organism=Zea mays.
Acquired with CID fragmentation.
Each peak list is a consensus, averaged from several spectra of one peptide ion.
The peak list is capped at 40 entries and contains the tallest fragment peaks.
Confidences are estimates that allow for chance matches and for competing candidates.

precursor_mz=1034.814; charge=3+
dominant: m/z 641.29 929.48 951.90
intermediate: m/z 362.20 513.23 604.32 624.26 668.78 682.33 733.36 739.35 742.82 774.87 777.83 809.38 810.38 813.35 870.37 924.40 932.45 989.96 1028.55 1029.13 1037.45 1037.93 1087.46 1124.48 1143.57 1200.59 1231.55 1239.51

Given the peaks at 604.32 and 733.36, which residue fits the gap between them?
gap=129.04; residue=glutamate (E); residue mass=129.04

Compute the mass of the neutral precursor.
3101.420 Da, i.e. (m/z − 1.00728) × 3.

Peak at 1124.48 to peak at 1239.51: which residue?
A difference of 115.03 is observed; it matches aspartate (D), residue mass 115.03.

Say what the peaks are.
* 362.20 = y3 +QSK
* 604.32 = y5 +EI
* 733.36 = y6 +E
* 929.48 = y8 +PV
* 1028.55 = y9 +V
* 1143.57 = y10 +D
* 1200.59 = y11 +G
* 682.33 = y12 2+ +Y
* 739.35 = y13 2+ +N
* 774.87 = y14 2+ +A
* 810.38 = y15 2+ +A
* 932.45 = y17 2+ +PF
* 989.96 = y18 2+ +D
* 1231.55 = y23 2+
* 513.23 = b4
* 641.29 = b5 +Q
* 809.38 = b7 +PA
* 924.40 = b8 +D
* 1124.48 = b10 +AE
* 1239.51 = b11 +D
* 624.26 = b5-NH3
* 1029.13 = prec-NH3 3+

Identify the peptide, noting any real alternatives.
1. QQQQQPADAEDPFAANYGDVPVEEIQSK - 0.99